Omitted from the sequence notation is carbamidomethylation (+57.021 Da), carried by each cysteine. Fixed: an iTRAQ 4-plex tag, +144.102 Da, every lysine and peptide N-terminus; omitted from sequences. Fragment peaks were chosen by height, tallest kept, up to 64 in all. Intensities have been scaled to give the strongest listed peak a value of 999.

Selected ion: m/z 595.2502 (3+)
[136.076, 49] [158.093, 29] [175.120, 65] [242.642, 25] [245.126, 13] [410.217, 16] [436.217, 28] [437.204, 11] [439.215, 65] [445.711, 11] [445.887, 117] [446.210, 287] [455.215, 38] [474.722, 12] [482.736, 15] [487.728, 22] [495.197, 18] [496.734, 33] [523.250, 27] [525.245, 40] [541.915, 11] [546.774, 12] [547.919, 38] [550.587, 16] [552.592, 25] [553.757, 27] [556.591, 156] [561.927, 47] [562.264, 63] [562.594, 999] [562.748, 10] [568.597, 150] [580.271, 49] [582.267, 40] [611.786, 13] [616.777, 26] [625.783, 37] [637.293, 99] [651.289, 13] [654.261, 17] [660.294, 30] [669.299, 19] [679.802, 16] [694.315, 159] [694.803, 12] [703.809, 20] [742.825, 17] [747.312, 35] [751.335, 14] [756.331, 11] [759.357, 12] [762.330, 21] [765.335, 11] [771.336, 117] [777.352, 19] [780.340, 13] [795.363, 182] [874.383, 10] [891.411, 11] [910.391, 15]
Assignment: GGS(+79.97)REYDTGGGSSSSR 0.99
Intensity explained: 67%; Backbone bonds with an ion: 9 of 15; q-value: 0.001; Source protein: RNA-binding protein 15 (RBM15, Q96T37); Residues: 107-122; Taxon: Homo sapiens; Measured neutral mass: 1782.729 Da; Residues whose order the peaks leave open: G1-S3, R4-Y6
Explained peaks:
562.594 parent-H3PO4+++
446.210 b7-H3PO4++
795.363 y9
694.315 y8
637.293 y7
175.120 y1
562.264 y6-H2O
580.271 y6
136.076 imm(Y)
525.245 b9-H3PO4++
625.783 b12-H3PO4++
496.734 b8-H3PO4++
158.093 y1-NH3
436.217 y4
523.250 y5
553.757 b10-H3PO4++
242.642 b4-H3PO4++
777.352 y9-H2O
669.299 b13-H3PO4++
495.197 b7++
742.825 y15-H3PO4++
679.802 y13++
910.391 y10
245.126 y2-NH3
756.331 b15-H3PO4++
891.411 b7-H3PO4

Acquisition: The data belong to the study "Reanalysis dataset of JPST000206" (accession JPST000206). The sample analysed here came from Homo sapiens. The sample: strain: HCT116; material: cells; extract: IMAC phosphopeptide enrichment; itraq mix: metastatic clone (116, 117) and non-metastatic parent clone (114, 115). Protease: trypsin. Data were collected on LTQ Orbitrap Velos.